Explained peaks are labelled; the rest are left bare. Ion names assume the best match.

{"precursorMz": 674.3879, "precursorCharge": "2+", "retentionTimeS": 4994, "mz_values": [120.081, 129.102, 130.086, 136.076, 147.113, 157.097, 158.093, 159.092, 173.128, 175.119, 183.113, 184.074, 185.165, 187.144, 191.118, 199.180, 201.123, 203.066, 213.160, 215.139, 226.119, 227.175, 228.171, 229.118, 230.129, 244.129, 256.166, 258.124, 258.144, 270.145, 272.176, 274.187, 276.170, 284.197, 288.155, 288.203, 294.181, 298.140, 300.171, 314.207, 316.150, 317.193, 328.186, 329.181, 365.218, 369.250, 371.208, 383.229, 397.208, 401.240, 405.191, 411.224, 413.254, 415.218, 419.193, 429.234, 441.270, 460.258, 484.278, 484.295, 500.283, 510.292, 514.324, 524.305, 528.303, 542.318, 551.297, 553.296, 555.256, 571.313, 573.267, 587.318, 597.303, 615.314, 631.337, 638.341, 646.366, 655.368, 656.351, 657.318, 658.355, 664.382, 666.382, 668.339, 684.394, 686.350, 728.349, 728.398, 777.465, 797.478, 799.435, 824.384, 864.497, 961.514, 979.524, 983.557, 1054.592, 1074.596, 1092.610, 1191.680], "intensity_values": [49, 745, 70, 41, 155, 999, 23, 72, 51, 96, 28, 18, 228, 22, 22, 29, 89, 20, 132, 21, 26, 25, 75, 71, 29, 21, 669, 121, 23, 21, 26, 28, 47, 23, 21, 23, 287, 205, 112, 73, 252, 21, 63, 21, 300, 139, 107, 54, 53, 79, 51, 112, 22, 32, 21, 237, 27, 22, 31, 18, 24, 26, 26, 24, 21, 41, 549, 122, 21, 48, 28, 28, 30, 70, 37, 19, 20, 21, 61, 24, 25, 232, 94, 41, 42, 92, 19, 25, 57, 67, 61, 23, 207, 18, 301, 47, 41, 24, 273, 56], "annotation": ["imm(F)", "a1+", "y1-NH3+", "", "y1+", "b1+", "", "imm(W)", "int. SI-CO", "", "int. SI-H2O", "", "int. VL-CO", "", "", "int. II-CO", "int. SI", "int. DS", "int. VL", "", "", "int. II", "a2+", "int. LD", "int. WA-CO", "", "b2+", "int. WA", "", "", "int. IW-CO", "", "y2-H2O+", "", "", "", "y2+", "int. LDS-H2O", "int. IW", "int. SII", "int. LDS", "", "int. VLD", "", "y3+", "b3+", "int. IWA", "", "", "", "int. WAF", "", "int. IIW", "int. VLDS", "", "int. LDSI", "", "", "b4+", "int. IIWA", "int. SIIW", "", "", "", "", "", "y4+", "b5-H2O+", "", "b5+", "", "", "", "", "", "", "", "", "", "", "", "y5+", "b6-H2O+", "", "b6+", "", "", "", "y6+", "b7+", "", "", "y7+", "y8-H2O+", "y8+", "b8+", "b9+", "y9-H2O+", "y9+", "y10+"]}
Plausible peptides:
1. (carb)-LVLDSIIWAFK [very strong]
Mods: carbamylation on the N-terminus; Calculated monoisotopic mass: 1346.7598 Da; Mass error: +1.1 ppm; Matched intensity: 83%; Backbone bonds with an ion: 10 of 10; Protein match: Exportin-1 (XPO1, O14980); Protein positions: 873-883; Taxon: Homo sapiens

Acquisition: Sample species: Homo sapiens. Recorded for this sample: clinical group: histologically normal; time: adult; material: CD4+ T cells; extract: basic reversed-phase peptide fractionation; method: basic reversed-phase fractionation, LTQ Orbitrap Elite; fraction: 03. The enzyme used for digestion was trypsin. Fragmentation was carried out by HCD.